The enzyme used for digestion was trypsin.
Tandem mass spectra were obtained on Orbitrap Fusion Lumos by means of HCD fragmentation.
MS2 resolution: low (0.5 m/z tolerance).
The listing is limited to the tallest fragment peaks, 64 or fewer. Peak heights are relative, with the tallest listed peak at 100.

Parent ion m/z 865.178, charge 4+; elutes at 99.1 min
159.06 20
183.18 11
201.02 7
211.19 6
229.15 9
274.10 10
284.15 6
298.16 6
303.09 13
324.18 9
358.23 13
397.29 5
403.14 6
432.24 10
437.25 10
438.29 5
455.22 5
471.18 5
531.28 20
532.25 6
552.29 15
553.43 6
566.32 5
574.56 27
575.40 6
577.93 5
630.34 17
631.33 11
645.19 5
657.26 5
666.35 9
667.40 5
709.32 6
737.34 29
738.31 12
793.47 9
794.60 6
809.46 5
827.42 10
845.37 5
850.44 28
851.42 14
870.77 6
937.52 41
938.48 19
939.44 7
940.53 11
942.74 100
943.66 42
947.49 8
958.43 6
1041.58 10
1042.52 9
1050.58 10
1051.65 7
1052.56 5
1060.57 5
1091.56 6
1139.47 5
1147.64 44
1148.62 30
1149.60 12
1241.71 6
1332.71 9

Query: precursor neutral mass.
Applying (m/z − 1.00728) × 4 yields 3456.683 Da.

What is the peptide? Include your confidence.
IDEIDATSITISWEPPELDGGAPLSGYVVEQR
Assignment confidence: very high, 99%

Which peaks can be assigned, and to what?
Imm-W at 159.06, b2-H2O at 211.19, b2 at 229.15, y2 at 303.09, b3 at 358.23, y6++ at 397.29, y3 at 432.24, b4 at 471.18, y4 at 531.28, y4 isotope at 532.25, y10++ at 574.56, y5 at 630.34, b6 at 657.26, y6 at 793.47, y6 isotope at 794.60, b8-H2O at 827.42, b8 at 845.37, y7 at 850.44, y7 isotope at 851.42, y8 at 937.52, y8 isotope at 938.48, b17-H2O++ or b9-H2O at 940.53, y18++ at 942.74, b9 at 958.43, b10-H2O at 1041.58, y9 at 1050.58, y9 isotope at 1051.65, y10 at 1147.64, y10 isotope at 1148.62, y13 at 1332.71

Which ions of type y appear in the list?
y2, y3, y4, y5, y6, y7, y8, y9, y10, y13 and y18.